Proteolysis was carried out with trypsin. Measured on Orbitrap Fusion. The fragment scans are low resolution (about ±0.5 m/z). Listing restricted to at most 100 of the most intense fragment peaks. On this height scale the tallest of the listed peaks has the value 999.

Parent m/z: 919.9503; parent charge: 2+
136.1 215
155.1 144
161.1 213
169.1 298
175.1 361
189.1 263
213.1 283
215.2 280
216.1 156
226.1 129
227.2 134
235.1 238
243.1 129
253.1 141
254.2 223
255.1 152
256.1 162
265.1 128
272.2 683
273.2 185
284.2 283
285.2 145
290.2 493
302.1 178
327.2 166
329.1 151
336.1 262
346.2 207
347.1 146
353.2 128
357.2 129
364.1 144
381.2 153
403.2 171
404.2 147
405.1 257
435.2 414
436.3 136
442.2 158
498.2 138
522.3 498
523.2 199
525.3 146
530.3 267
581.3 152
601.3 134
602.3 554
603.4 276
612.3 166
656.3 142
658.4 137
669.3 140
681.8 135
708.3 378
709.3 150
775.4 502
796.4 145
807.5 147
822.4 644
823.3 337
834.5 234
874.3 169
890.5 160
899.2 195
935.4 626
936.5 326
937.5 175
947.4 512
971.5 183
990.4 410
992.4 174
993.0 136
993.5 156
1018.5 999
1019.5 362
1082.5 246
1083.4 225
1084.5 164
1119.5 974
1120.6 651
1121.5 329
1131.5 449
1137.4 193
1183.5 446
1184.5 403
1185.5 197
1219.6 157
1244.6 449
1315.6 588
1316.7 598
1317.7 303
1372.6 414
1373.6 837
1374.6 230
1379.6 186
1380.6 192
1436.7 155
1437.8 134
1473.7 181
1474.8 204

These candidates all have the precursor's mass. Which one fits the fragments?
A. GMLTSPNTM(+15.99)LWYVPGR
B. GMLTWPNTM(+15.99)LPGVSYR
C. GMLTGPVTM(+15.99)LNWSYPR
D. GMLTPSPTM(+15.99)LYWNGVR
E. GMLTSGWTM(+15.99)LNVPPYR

C = GMLTGPVTM(+15.99)LNWSYPR. The counts of b and y ions that match are 7 for A, 7 for B, 17 for C, 5 for D and 7 for E.

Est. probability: 99%
Annotated peaks:
- 175.1: y1
- 272.2: y2
- 435.2: y3
- 522.3: y4
- 708.3: y5
- 822.4: y6
- 935.4: y7
- 1082.5: y8
- 1183.5: y9
- 1379.6: y11
- 1436.7: y12
- 189.1: b2
- 302.1: b3
- 403.2: b4
- 656.3: b7
- 1131.5: b11
- 254.2: y2-H2O
- 284.2: b3-H2O
- 442.2: b5-H2O
- 161.1: a2
- 136.1: imm Y
- 436.3: y3 M+1
- 523.2: y4 M+1
- 709.3: y5 M+1
- 823.3: y6 M+1
- 936.5: y7 M+1
- 1184.5: y9 M+1
- 1380.6: y11 M+1
- 1437.8: y12 M+1